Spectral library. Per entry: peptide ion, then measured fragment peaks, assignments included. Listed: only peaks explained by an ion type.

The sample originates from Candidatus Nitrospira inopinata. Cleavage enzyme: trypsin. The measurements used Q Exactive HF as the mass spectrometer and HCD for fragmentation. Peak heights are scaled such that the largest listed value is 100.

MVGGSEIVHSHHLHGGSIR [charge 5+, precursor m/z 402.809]
Masse 175.119, Int. 59 (y1);
Masse 203.122, Int. 100 (a2);
Masse 225.098, Int. 17 (internal-HS);
Masse 237.135, Int. 15 (internal-VH);
Masse 313.673, Int. 52 (y6^2);
Masse 413.216, Int. 44 (y11^3);
Masse 438.745, Int. 32 (y8^2);
Masse 446.239, Int. 32 (y12^3);
Masse 483.933, Int. 23 (y13^3);
Masse 489.280, Int. 74 (y5);
Masse 507.278, Int. 22 (y9^2);
Masse 550.791, Int. 49 (y10^2);
Masse 593.971, Int. 16 (y17^3);
Masse 610.313, Int. 14 (y11-H2O^2);
Masse 619.318, Int. 64 (y11^2);
Masse 626.338, Int. 69 (y6);
Masse 668.853, Int. 26 (y12^2);
Masse 739.423, Int. 32 (y7);
Masse 876.481, Int. 26 (y8)
Posterior probability: 0.99

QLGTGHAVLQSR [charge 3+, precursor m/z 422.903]
Masse 101.072, Int. 14 (a1);
Masse 110.072, Int. 85 (Imm-H);
Masse 175.119, Int. 42 (y1);
Masse 195.088, Int. 19 (internal-GH);
Masse 214.155, Int. 19 (a2);
Masse 225.124, Int. 22 (b2-NH3);
Masse 245.125, Int. 13 (y2-NH3);
Masse 262.152, Int. 48 (y2);
Masse 288.649, Int. 79 (b6-H2O^2);
Masse 324.167, Int. 32 (b7-H2O^2);
Masse 390.210, Int. 35 (y3);
Masse 405.734, Int. 34 (y7^2);
Masse 416.899, Int. 20 (p-H2O^3);
Masse 434.244, Int. 21 (y8^2);
Masse 439.231, Int. 27 (b5-H2O);
Masse 503.295, Int. 79 (y4);
Masse 504.275, Int. 14 (y10-H2O^2);
Masse 513.279, Int. 47 (y10^2);
Masse 602.363, Int. 79 (y5);
Masse 673.400, Int. 100 (y6)
Posterior probability: 0.99

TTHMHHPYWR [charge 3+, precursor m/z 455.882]
Masse 110.072, Int. 100 (Imm-H);
Masse 175.108, Int. 14 (a2);
Masse 175.119, Int. 18 (y1);
Masse 239.114, Int. 5 (internal-TH);
Masse 241.112, Int. 5 (internal-HM-CO);
Masse 269.107, Int. 22 (internal-HM);
Masse 275.126, Int. 6 (internal-HH);
Masse 311.161, Int. 39 (y4^2);
Masse 340.162, Int. 9 (b3);
Masse 344.172, Int. 6 (y2-NH3);
Masse 361.199, Int. 15 (y2);
Masse 379.691, Int. 10 (y5^2);
Masse 388.516, Int. 13 (y8^3);
Masse 406.167, Int. 10 (internal-HMH);
Masse 448.221, Int. 5 (y6^2);
Masse 471.203, Int. 7 (b4);
Masse 513.741, Int. 8 (y7^2);
Masse 524.263, Int. 30 (y3);
Masse 580.266, Int. 7 (a5);
Masse 582.270, Int. 10 (y8^2);
Masse 604.288, Int. 6 (y4-NH3);
Masse 608.261, Int. 9 (b5);
Masse 621.315, Int. 87 (y4);
Masse 758.374, Int. 18 (y5);
Masse 895.434, Int. 15 (y6)
Posterior probability: 0.99